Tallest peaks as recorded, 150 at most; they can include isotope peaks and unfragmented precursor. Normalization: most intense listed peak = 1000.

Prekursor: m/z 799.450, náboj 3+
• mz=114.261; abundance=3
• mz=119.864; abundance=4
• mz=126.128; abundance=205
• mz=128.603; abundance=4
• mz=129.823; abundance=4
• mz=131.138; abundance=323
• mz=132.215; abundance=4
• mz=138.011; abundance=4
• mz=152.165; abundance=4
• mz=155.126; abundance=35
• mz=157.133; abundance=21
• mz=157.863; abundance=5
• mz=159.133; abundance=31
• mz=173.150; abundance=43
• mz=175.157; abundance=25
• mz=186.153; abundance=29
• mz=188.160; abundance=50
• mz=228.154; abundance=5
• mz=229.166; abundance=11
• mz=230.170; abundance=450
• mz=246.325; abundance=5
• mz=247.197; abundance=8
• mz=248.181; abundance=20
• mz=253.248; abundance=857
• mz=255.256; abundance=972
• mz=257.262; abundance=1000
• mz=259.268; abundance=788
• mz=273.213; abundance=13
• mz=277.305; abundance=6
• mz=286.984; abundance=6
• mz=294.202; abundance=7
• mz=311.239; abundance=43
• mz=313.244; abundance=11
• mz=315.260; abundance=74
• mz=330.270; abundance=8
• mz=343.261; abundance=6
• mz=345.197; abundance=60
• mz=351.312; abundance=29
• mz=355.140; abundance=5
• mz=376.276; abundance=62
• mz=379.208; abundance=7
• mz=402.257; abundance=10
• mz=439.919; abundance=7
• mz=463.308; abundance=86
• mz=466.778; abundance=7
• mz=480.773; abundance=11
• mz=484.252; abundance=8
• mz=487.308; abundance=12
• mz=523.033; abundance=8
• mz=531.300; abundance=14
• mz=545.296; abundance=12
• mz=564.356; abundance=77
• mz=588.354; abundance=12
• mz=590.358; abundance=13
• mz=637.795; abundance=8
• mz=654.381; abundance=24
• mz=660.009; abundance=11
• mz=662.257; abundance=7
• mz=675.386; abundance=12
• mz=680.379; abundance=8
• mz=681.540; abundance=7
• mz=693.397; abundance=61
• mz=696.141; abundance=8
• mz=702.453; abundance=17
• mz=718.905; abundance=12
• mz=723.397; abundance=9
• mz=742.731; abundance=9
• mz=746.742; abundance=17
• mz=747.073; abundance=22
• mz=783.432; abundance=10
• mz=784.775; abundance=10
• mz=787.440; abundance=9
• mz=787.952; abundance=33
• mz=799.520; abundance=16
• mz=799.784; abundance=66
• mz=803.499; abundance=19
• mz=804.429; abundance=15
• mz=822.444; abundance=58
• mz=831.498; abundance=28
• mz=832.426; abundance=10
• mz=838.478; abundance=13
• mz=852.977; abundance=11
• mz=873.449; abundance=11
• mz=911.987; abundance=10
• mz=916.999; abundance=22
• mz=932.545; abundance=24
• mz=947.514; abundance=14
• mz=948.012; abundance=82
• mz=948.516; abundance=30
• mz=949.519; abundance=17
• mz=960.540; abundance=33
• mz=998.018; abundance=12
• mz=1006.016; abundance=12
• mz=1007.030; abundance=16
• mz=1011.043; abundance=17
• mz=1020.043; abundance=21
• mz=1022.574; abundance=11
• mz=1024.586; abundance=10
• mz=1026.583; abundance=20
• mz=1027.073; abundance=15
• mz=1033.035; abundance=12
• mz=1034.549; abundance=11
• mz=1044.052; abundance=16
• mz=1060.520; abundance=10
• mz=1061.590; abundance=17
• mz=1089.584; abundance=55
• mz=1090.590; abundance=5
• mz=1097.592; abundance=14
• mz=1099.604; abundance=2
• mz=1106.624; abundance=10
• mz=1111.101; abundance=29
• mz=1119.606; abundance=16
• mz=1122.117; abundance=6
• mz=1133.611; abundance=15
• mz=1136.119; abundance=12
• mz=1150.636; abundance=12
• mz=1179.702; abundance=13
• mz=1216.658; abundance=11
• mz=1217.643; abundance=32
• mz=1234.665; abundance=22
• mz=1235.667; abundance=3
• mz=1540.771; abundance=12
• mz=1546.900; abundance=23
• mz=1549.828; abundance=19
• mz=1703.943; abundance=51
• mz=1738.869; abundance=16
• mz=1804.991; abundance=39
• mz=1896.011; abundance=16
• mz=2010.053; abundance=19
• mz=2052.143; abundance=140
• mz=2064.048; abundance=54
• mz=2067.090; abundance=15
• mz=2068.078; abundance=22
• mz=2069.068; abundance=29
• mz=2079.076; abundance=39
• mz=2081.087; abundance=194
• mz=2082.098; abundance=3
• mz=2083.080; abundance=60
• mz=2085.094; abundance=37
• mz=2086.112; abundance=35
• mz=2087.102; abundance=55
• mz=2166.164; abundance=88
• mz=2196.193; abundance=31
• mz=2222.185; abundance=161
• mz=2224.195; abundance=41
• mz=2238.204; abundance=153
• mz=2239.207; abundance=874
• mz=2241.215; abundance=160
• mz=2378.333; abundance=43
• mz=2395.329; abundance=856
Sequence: [+229.1629]-K[+229.1629]DEEEQK[+229.1629]EMWK[+229.1629] - 85%; something else - 15%
Formula: C95[13C]16H178N20[15N]4O31S
Explained intensity: 16%
Backbone bonds with an ion: 8 of 10
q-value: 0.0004
Precursor neutral mass: 2395.328 Da
Stretches of unproven order: K1-D2, M9-W10
Assigned peaks: {"126.128": "reporter", "131.138": "reporter", "230.170": "intact tag", "376.276": "y1", "480.773": "b4(2+)", "545.296": "b5(2+)", "590.358": "y5(2+)", "654.381": "y6(2+)", "675.386": "y3-H2O", "693.397": "y3", "702.453": "b2", "718.905": "y7(2+)", "783.432": "y8(2+)", "787.952": "b7(2+)", "803.499": "a3", "804.429": "y4-H2O", "822.444": "y4", "831.498": "b3", "932.545": "a4", "960.540": "b4", "1011.043": "b10(2+)", "1061.590": "a5", "1089.584": "b5", "1090.590": "b5 isotope", "1179.702": "y5", "1217.643": "b6", "1703.943": "b8"}

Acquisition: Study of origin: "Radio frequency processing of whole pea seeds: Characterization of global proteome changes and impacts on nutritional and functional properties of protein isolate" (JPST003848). The specimen is from Lathyrus oleraceus subsp. oleraceus. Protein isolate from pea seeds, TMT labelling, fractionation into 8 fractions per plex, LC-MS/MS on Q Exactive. Sample details: material: seed protein isolate. enzyme=trypsin. The instrument used was Q Exactive.